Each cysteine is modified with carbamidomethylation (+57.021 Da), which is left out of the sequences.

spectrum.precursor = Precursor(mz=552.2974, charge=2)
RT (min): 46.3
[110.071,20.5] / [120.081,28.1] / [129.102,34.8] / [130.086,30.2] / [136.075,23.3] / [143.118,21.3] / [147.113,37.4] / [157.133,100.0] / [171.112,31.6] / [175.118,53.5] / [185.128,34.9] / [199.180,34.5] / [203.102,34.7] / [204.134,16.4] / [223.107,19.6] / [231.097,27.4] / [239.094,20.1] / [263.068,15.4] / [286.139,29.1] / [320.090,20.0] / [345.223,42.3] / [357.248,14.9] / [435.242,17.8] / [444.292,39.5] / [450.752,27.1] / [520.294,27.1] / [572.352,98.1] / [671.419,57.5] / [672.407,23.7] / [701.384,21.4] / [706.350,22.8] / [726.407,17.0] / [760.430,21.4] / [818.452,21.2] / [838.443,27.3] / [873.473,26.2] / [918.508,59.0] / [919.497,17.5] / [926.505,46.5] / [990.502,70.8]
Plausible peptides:
  IGDM[+15.9949]VQVAVR | 0.99
PTMs: oxidation on M4 | Molecular formula: C46H82N14O15S | Intensity explained: 42% | Protein's organism: Marchantia polymorpha | Observed mass: 1102.580 Da | Residues the ladder does not order: A8-V9
Peaks accounted for:
143.118  a2+
171.112  b2+
175.118  y1+
286.139  b3+
320.090  int. GDM[+15.9949]
345.223  y3+
444.292  y4+
520.294  parent-CH4SO++
572.352  y5+
671.419  y6+
818.452  y7+
926.505  y9-CH4SO+
990.502  y9+

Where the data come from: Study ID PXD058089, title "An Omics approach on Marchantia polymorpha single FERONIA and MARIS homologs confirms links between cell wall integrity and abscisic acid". The sample was prepared from Marchantia polymorpha. Conditions of this sample: run type: fraction series; material: thallus with rhizoids; pooled conditions: Tak-1, Tak-2, Mpfer-1, Mpmri-1; extract: strong cation exchange fractionation; fraction: SCX fraction 6. Enzyme: trypsin. Tandem mass spectra were obtained on Q Exactive Plus by means of HCD fragmentation.